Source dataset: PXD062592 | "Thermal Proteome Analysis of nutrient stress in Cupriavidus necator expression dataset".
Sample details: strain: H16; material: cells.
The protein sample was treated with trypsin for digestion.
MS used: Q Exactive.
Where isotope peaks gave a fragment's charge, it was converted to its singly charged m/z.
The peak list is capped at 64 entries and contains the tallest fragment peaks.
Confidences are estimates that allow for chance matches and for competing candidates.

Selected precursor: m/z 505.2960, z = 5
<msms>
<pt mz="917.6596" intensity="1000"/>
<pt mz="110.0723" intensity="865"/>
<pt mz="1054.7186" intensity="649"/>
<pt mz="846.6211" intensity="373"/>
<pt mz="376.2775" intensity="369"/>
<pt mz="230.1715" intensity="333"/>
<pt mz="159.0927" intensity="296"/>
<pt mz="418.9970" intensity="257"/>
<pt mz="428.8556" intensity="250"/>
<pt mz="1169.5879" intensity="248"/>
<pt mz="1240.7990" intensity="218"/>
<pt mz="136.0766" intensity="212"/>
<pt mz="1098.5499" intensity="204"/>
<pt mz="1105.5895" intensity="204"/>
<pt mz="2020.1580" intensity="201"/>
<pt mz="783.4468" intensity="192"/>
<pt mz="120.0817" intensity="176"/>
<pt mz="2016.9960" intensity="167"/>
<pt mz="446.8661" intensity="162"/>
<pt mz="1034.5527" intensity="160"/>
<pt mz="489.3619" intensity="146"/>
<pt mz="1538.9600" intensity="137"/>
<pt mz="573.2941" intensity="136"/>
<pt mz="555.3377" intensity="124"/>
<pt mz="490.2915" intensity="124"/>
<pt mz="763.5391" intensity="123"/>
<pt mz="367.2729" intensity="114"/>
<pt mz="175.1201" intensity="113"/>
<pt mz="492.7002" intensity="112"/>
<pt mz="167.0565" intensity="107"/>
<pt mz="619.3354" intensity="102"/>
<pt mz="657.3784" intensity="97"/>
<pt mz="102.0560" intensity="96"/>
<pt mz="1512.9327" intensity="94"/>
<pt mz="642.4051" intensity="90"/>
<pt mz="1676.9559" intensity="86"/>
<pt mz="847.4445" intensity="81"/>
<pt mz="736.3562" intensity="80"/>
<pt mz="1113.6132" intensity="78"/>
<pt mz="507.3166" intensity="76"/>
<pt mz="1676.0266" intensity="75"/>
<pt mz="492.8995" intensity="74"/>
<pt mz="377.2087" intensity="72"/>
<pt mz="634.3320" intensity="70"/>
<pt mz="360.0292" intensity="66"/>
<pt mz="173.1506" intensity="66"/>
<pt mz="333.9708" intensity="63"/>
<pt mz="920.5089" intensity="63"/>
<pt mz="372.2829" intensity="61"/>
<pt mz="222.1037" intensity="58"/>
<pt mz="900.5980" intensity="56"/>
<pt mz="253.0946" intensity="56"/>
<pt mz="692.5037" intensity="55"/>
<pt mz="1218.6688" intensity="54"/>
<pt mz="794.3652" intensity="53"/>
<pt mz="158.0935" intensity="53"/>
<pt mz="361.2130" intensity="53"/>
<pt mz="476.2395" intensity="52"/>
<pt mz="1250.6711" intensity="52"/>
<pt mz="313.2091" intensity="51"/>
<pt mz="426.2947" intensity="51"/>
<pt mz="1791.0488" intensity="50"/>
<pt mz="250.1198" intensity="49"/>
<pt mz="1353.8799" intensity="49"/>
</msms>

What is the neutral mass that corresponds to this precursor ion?
The value is 2521.444 Da, the product of (m/z − 1.00728) and 5.

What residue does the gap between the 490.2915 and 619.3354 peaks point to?
Taking the difference yields 129.0439, in agreement with glutamate (E), residue mass 129.0426.

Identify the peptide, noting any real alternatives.
[TMT6plex]-M[Oxidation]IELDHNALWHALK[TMT6plex]K[TMT6plex] (prob. 99%)

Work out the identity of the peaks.
376.2775: y1
367.2729: y2++
846.6211: y3
917.6596: y4
1054.7186: y5
1240.7990: y6
1353.8799: y7
1538.9600: y9
1676.0266: y10
1791.0488: y11
377.2087: b1
490.2915: b2
619.3354: b3
847.4445: b5
1098.5499: b7
1169.5879: b8
426.2947: b2-CH4SO
555.3377: b3-CH4SO
783.4468: b5-CH4SO
920.5089: b6-CH4SO
1034.5527: b7-CH4SO
1105.5895: b8-CH4SO
1218.6688: b9-CH4SO
253.0946: internal-DH
102.0560: imm E
110.0723: imm H
159.0927: imm W
230.1715: whole tag

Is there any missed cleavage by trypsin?
1 missed, following K14.

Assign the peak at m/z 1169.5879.
m/z 1169.5879, ion b8, the first 8 residues (MIELDHNA), charge 1+.

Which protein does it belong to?
Large ribosomal subunit protein bL25 (rplY, Q0KEP9), residues 38 to 52.